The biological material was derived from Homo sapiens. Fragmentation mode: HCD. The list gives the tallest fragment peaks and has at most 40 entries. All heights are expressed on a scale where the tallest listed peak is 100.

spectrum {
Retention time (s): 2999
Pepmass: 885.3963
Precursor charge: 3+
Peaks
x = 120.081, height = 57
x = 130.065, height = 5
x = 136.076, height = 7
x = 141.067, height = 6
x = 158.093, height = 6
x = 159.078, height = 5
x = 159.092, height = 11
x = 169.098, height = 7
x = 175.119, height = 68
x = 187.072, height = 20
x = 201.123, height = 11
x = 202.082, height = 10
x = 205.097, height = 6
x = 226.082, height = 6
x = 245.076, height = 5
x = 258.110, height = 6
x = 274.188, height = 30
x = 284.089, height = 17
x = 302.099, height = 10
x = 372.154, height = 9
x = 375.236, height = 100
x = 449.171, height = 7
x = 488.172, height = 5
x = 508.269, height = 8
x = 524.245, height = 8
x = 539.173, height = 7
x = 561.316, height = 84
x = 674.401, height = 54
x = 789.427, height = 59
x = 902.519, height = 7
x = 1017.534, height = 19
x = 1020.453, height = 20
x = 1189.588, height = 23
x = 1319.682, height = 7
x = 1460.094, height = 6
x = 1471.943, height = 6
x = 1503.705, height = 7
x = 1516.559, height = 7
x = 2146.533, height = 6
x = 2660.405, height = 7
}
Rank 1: SNNQEVSAFGEDGEGDDLDLWTVR isolated at M+1 90%
PTMs: none
Formula: C111H165N31O45
Monoisotopic mass: 2652.1576 Da
Matched intensity: 84%
Source protein: Stromal cell-derived factor 2-like protein 1 (SDF2L1, Q9HCN8)
Matched peaks: 375.236 -> y3; 561.316 -> y4; 175.119 -> y1; 789.427 -> y6; 120.081 -> imm(F); 674.401 -> y5; 274.188 -> y2; 1189.588 -> y10; 187.072 -> int(GE); 1017.534 -> y8; 284.089 -> int(GED-H2O); 159.092 -> imm(W); 201.123 -> int(TV); 302.099 -> int(GED); 202.082 -> b2; 372.154 -> int(NQE); 449.171 -> int(FGED); 902.519 -> y7; 205.097 -> int(FG); 158.093 -> y1-NH3; 141.067 -> int(SA-H2O); 258.110 -> int(QE); 159.078 -> int(SA); 245.076 -> int(ED)